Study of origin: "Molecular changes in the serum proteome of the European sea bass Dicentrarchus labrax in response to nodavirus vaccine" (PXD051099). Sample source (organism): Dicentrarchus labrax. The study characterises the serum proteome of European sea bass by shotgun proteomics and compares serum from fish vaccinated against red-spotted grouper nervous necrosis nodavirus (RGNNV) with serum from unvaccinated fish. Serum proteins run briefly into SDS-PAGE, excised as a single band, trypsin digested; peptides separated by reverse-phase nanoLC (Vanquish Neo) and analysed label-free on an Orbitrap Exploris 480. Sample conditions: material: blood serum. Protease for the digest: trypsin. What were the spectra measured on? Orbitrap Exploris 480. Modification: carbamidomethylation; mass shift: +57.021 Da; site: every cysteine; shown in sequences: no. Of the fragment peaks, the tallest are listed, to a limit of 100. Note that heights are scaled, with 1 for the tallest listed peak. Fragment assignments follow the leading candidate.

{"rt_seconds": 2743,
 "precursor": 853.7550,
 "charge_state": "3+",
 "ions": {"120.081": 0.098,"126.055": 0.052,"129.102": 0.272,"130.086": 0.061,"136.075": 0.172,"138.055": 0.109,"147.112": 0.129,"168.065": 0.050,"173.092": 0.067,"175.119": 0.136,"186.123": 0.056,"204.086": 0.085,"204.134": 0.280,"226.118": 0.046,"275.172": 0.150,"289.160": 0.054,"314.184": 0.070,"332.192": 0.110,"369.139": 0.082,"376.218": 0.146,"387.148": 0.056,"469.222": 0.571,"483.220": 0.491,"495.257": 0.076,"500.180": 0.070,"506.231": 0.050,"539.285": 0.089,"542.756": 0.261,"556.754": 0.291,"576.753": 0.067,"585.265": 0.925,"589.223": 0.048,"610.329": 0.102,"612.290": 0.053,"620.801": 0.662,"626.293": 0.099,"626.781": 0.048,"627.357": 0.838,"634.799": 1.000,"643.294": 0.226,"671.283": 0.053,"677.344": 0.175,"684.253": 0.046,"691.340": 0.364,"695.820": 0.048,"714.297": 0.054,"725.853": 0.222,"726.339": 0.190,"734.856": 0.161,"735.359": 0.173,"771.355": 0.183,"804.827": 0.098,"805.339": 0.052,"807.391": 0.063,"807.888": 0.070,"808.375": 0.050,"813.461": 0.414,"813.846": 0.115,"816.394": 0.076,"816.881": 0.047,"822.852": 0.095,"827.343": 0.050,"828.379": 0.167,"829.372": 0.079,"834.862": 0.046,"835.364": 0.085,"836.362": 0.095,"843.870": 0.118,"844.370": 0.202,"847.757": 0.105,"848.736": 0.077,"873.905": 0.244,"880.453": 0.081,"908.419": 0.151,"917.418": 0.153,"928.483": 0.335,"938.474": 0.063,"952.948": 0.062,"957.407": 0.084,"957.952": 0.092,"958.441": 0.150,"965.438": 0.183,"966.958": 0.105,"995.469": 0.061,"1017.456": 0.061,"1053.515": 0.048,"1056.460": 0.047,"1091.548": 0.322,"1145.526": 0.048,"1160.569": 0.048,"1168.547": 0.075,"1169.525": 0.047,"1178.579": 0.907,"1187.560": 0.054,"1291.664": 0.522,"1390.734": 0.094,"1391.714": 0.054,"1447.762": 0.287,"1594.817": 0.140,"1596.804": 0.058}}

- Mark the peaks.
  - y1, 175.119
- y2, 289.160
- y5, 627.357
- y5++, 314.184
- y7, 813.461
- y8, 928.483
- y9, 1091.548
- y10, 1178.579
- y11, 1291.664
- y12, 1390.734
- y13, 1447.762
- y14, 1594.817
- b4, 506.231
- b5, 643.294
- b6, 771.355
- b7, 828.379
- b8, 965.438
- b8++, 483.220
- b9++, 556.754
- b10, 1169.525
- b10++, 585.265
- b11++, 634.799
- b12++, 691.340
- b13++, 734.856
- b14++, 816.394
- b15++, 873.905
- b16++, 917.418
- b17++, 966.958
- y5-NH3, 610.329
- y10-H2O, 1160.569
- b10-NH3++, 576.753
- b11-NH3++, 626.293
- b13-H2O++, 725.853
- b13-NH3++, 726.339
- b14-H2O++, 807.391
- b16-H2O++, 908.419
- b17-H2O++, 957.952
- b17-NH3++, 958.441
- p-H2O+++, 847.757
- int PQ, 226.118
- imm. F, 120.081
- imm. Y, 136.075
- b13++ M+1, 735.359
- b14-H2O++ M+1, 807.888

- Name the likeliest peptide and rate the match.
  GREYHQGHFGVISYDSVPQINR
Probability correct: 99%

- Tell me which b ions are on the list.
  b4, b5, b6, b7, b8, b9, b10, b11, b12, b13, b14, b15, b16 and b17.

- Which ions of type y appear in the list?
  y1, y2, y5, y7, y8, y9, y10, y11, y12, y13 and y14.

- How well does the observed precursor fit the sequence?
  The m/z calculates to 853.7544, so the error is +0.7 ppm.

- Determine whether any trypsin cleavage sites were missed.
  Yes; the enzyme missed 1, after R2.